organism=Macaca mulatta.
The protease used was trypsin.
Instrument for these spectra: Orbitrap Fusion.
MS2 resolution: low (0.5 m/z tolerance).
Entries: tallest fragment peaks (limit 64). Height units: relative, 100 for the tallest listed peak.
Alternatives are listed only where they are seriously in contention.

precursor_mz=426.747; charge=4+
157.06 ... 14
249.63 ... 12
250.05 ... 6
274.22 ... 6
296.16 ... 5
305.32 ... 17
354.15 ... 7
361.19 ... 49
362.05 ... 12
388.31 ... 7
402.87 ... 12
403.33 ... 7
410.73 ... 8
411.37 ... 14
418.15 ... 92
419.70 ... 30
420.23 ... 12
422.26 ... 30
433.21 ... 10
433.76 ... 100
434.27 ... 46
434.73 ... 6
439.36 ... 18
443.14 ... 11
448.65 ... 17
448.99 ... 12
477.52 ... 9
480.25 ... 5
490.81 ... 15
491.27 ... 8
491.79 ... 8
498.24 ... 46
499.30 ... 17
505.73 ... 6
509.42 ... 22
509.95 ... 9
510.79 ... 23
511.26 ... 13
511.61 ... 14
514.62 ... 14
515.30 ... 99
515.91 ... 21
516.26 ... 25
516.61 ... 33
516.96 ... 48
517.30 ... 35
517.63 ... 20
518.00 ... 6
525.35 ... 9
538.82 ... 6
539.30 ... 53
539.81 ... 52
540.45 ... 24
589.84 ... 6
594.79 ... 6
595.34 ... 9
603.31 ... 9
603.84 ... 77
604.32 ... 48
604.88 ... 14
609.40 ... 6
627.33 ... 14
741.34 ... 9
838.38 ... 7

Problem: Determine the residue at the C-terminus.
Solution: It is arginine (R).

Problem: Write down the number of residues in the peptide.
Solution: Peptide length = 9 residues.

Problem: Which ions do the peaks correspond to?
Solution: y2 +VR (274.22) | y3 +S (361.19) | y4 +H (498.24) | y4²⁺ (249.63) | y5 +E (627.33) | y6 +N (741.34) | y7 +P (838.38) | y7²⁺ (419.70) | b1 +[+304.2071]-E (434.27) | b2²⁺ +K[+304.2071] (433.76) | b4²⁺ +PN (539.30) | b5²⁺ +E (603.84) | b8³⁺ +HSV (510.79) | y1-H2O (157.06) | y4-H2O (480.25) | b5-H2O²⁺ (594.79) | precursor-H2O⁴⁺ (422.26) | y3 iso1 (362.05) | y4 iso1 (499.30)

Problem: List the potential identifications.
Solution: [+304.2071]-EK[+304.2071]PNEHSVR (0.99)